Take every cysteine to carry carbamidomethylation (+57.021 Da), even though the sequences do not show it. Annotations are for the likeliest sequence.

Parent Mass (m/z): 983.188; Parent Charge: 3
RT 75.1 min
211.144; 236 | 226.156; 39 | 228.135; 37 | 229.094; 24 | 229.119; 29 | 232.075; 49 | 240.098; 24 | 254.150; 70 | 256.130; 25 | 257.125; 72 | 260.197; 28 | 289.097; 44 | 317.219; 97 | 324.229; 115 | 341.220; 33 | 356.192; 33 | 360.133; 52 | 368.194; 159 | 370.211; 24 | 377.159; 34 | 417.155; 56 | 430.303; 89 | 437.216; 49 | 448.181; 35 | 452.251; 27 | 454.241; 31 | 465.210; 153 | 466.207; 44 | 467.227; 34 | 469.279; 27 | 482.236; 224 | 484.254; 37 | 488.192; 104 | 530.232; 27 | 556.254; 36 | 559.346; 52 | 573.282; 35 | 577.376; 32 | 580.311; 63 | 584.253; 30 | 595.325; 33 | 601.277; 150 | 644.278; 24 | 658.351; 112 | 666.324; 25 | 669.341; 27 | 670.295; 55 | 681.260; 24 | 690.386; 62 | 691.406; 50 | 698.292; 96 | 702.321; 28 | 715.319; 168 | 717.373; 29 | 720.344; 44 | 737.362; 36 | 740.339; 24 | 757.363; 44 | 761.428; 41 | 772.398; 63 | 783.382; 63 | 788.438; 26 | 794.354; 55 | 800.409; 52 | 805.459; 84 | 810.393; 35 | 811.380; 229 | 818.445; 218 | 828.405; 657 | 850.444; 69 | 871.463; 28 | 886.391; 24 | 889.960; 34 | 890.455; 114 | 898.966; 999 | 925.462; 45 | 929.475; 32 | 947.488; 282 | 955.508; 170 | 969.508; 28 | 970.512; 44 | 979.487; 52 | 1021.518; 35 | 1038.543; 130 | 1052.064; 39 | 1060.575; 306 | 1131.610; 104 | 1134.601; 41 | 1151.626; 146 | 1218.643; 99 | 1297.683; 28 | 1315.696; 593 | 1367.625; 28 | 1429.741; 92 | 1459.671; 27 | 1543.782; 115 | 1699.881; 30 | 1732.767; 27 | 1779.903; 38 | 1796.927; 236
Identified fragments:
* 260.197 = y2+
* 317.219 = y3+
* 430.303 = y4+
* 559.346 = y5+
* 690.386 = y6+
* 761.428 = y7+
* 818.445 = y8+
* 947.488 = y9+
* 1060.575 = y10+
* 1131.610 = y11+
* 1218.643 = y12+
* 1315.696 = y13+
* 658.351 = y13++
* 1429.741 = y14+
* 1543.782 = y15+
* 772.398 = y15++
* 1699.881 = y17+
* 850.444 = y17++
* 1796.927 = y18+
* 898.966 = y18++
* 955.508 = y19++
* 232.075 = b2+
* 360.133 = b3+
* 488.192 = b4+
* 601.277 = b5+
* 715.319 = b6+
* 828.405 = b7+
* 925.462 = b8+
* 1038.543 = b9+
* 1151.626 = b10+
* 929.475 = y9-H2O+
* 1297.683 = y13-H2O+
* 1779.903 = y18-NH3+
* 889.960 = y18-H2O++
* 890.455 = y18-NH3++
* 1052.064 = y21-NH3++
* 584.253 = b5-NH3+
* 698.292 = b6-NH3+
* 810.393 = b7-H2O+
* 811.380 = b7-NH3+
* 1021.518 = b9-NH3+
* 1134.601 = b10-NH3+
* 573.282 = a5+
* 800.409 = a7+
* 211.144 = internal-IP
* 228.135 = internal-LN
* 229.094 = internal-NN
* 254.150 = internal-PGV
* 256.130 = internal-PSA
* 257.125 = internal-QQ
* 289.097 = internal-CQ
* 324.229 = internal-IPI
* 341.220 = internal-LNI
* 356.192 = internal-QLN
* 368.194 = internal-PGVN
* 370.211 = internal-QQL
* 417.155 = internal-CQQ
* 469.279 = internal-QLNI
* 482.236 = internal-PGVNN
* 484.254 = internal-QQLN
* 577.376 = internal-PIIPGV
Peptide matches: {"ACQQLNIPIIPGVNNPSAIEGAMELGLK": 0.99}
PTMs: only the fixed ones
Intensity explained: 83%
Bond coverage: 24 of 27
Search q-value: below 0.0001
Taxon: Photorhabdus laumondii
Measured neutral mass: 2946.542 Da
Residues whose order the peaks leave open: A1-C2, G12-V13, L27-K28

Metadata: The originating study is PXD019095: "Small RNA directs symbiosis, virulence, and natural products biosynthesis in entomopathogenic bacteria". Sample from Photorhabdus laumondii. Protein cleavage by trypsin. The measurements were made on Q Exactive.